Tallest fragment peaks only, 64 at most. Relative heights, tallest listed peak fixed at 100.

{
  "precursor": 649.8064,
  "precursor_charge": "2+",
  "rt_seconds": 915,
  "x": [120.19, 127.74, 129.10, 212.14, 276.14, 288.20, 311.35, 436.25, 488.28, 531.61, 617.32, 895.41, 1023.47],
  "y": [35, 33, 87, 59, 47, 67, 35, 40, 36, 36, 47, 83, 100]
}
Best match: M[Oxidation]KQDYEAEIR (confidence 99%)
Mods: oxidation on M1; Backbone bonds with an ion: 5 of 9; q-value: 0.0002; Source protein: Transcriptional repressor Tup1 N-terminal domain-containing protein (ASPBRDRAFT_77492, A0A1L9UC97); Position in protein: 65-74; Organism: Aspergillus brasiliensis; Neutral mass: 1297.598 Da
Peak identities: y8 (1023.47), y7 (895.41), y2 (288.20), b2-CH4SO (212.14), b2 (276.14), y5 (617.32), y4 (488.28)

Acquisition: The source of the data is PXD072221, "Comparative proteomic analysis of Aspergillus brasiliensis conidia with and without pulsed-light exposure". The specimen is from Aspergillus brasiliensis CBS 101740. For digestion, trypsin was used. Measurements were performed with Q Exactive HF as the instrument.